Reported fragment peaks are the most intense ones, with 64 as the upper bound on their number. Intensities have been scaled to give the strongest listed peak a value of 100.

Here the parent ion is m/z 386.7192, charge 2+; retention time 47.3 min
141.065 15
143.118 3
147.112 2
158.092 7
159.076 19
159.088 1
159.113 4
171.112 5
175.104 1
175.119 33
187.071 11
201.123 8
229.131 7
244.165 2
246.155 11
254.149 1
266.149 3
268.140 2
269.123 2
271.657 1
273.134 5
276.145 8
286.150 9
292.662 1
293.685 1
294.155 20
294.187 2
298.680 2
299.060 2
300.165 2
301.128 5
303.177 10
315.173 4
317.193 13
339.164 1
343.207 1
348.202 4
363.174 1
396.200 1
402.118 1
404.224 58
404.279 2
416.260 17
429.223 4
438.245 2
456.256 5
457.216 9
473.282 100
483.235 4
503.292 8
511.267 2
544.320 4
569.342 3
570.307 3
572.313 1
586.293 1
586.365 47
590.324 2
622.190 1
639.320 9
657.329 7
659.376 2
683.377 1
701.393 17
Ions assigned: {"y1": 175.12, "y2": 303.18, "y3": 416.26, "y4": 473.28, "y5": 586.37, "y5(2+)": 293.69, "y6": 701.39, "b2": 187.07, "y1-NH3": 158.09, "y2-NH3": 286.15, "y4-NH3": 456.26, "y5-NH3": 569.34, "y6-H2O": 683.38, "b4-H2O": 339.16, "a2": 159.08, "internal LG-CO": 143.12, "internal LG": 171.11}
Shortlist: {"ADLGLQR": "99%"}
PTMs: none
Elemental formula: C32H57N11O11
Theoretical neutral mass: 771.4239 Da
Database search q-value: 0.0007
Protein's organism: Rattus norvegicus
Measured neutral mass: 771.424 Da
Residues the ladder does not order: none

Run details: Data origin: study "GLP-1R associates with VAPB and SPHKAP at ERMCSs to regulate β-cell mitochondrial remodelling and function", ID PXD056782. The analysed material came from Rattus norvegicus. The study asks how the activated GLP-1 receptor in pancreatic beta cells links to mitochondrial remodelling. Anti-FLAG co-immunoprecipitates from rat INS-1 832/3 cells stably expressing SNAP/FLAG-tagged human GLP-1R were analysed by label-free LC-MS/MS to define receptor interactors under vehicle versus brief agonist stimulation. Sample details: material: beta cell line (insulinoma cells); extract: anti-FLAG co-immunoprecipitate, on-bead tryptic digest. Proteins were cut into peptides with trypsin. Instrument: Q Exactive, HCD.